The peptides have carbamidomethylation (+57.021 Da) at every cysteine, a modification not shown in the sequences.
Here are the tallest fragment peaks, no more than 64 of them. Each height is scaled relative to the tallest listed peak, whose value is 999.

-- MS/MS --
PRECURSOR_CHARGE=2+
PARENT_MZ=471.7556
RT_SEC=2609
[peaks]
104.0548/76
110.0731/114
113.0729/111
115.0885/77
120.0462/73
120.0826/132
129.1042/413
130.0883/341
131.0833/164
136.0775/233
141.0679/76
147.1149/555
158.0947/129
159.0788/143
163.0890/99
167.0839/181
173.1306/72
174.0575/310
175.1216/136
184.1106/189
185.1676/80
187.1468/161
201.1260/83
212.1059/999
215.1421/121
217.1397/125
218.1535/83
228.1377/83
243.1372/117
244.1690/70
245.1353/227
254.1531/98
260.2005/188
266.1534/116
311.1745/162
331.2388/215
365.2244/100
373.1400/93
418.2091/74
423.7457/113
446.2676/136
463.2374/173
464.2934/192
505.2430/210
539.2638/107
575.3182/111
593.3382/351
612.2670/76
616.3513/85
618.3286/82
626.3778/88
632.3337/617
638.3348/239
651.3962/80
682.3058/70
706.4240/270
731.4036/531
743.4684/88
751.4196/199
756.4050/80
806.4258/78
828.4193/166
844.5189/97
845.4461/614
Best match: PNVGEDALK
Estimated confidence: confident
Competing matches: none
Elemental formula: C40H67N11O15 | Share of listed intensity explained: 47% | Bond coverage: 7 of 8 | Termini: one end was not made by the enzyme | Residues whose order the peaks leave open: G4-E5
What each peak is: 129.1042 (y1-H2O), 130.0883 (y1-NH3), 147.1149 (y1), 184.1106 (a2), 212.1059 (b2), 260.2005 (y2), 311.1745 (b3), 331.2388 (y3), 373.1400 (internal-GEDA), 446.2676 (y4), 463.2374 (precursor-NH3²⁺), 612.2670 (b6), 632.3337 (y6), 731.4036 (y7), 828.4193 (y8-NH3), 845.4461 (y8)

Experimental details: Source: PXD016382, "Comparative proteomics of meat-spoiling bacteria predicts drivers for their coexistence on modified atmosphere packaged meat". Experimental condition: material: bacterial cells; medium: meat simulation medium; time: exponential growth phase. Protease used: trypsin. Acquisition details: instrument Q Exactive HF-X, fragmentation HCD.